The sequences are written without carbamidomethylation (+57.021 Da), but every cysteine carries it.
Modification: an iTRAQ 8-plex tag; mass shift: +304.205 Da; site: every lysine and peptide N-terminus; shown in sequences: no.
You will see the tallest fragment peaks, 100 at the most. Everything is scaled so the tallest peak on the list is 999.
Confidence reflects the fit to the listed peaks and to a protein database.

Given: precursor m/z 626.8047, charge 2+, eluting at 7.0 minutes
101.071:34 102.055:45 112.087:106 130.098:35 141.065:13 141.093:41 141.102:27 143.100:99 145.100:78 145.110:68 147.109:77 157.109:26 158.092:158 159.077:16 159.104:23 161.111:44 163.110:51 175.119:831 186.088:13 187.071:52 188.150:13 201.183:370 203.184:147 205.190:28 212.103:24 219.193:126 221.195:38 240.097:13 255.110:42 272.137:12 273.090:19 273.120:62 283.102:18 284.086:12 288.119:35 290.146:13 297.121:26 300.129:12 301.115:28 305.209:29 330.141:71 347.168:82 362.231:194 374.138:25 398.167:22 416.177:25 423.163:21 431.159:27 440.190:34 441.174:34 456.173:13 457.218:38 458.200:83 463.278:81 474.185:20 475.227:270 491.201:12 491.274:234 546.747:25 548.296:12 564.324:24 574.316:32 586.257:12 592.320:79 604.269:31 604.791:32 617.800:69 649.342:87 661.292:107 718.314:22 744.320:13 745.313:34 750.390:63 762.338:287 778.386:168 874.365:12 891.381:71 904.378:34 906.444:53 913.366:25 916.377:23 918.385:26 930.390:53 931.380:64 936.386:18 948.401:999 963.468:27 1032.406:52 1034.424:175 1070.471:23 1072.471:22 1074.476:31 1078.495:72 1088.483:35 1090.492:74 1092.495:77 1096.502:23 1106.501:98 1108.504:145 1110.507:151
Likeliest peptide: GETGEQGDR (99%)
PTMs: only the fixed ones | Chemical formula: C42[13C]7H81N16[15N]O21 | Monoisotopic mass: 1251.5998 Da | Mass error: -4.0 ppm | Backbone bonds with an ion: 8 of 8 | Protein's organism: Homo sapiens | Order not fixed by the main ion series: none
Fragment matches: 101.07 = immonium Q, 102.06 = immonium E, 112.09 = immonium R-NH3, 141.07 = int. TG-H2O, 157.11 = y1-H2O, 158.09 = y1-NH3, 159.08 = int. TG, 175.12 = y1, 186.09 = int. QG, 187.07 = int. GE, 272.14 = y2-H2O, 273.12 = y2-NH3, 288.12 = int. ETG, 290.15 = y2, 301.12 = int. QGD, 330.14 = y3-NH3, 347.17 = y3, 362.23 = b1, 416.18 = int. TGEQ, 457.22 = y4-H2O, 458.20 = y4-NH3, 463.28 = a2, 475.23 = y4, 491.27 = b2, 564.32 = a3, 574.32 = b3-H2O, 586.26 = y5-H2O, 592.32 = b3, 604.27 = y5, 617.80 = p-H2O^2+, 649.34 = b4, 661.29 = y6, 744.32 = y7-H2O, 745.31 = y7-NH3, 750.39 = a5, 762.34 = y7, 778.39 = b5, 874.37 = y8-NH3, 891.38 = y8, 906.44 = b6, 963.47 = b7, 1078.50 = b8

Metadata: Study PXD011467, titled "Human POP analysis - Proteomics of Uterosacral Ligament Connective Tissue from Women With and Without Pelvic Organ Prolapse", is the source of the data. Species: Homo sapiens. Conditions of this sample: material: uterosacral ligament connective tissue. Proteolysis was carried out with trypsin. Acquisition instrument: Q Exactive.